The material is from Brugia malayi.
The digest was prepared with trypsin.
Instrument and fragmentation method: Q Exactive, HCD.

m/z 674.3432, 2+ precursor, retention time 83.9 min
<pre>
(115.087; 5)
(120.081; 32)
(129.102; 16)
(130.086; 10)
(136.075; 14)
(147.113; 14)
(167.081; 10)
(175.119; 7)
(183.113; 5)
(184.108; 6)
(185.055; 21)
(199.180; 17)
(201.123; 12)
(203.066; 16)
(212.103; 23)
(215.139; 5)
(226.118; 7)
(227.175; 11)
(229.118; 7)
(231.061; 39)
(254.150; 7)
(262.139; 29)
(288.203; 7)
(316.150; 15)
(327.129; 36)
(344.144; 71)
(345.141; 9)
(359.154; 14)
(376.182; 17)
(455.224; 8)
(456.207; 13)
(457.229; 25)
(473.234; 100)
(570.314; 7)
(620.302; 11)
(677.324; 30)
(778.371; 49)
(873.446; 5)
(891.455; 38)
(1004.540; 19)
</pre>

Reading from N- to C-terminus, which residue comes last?
Lysine, i.e. K.

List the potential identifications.
1) DDILLTGFPNDK: confident, 99%

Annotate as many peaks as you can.
imm. F at 120.08, y1-H2O+ at 129.10, y1-NH3+ at 130.09, y1+ at 147.11, internal-PN-CO at 184.11, internal-IL-CO at 199.18, internal-DI-CO at 201.12, a2+ at 203.07, internal-PN at 212.10, internal-LT at 215.14, internal-IL at 227.18, internal-DI at 229.12, b2+ at 231.06, y2+ at 262.14, a3+ at 316.15, internal-PND at 327.13, b3+ at 344.14, y3-NH3+ at 359.15, y3+ at 376.18, y4-H2O+ at 455.22, y4-NH3+ at 456.21, b4+ at 457.23, y4+ at 473.23, b5+ at 570.31, y5+ at 620.30, y6+ at 677.32, y7+ at 778.37, y8-H2O+ at 873.45, y8+ at 891.46, y9+ at 1004.54

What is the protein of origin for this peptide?
Guanine nucleotide-binding protein subunit gamma (Bm9259, A0A0J9XQA0), residues 47 to 58.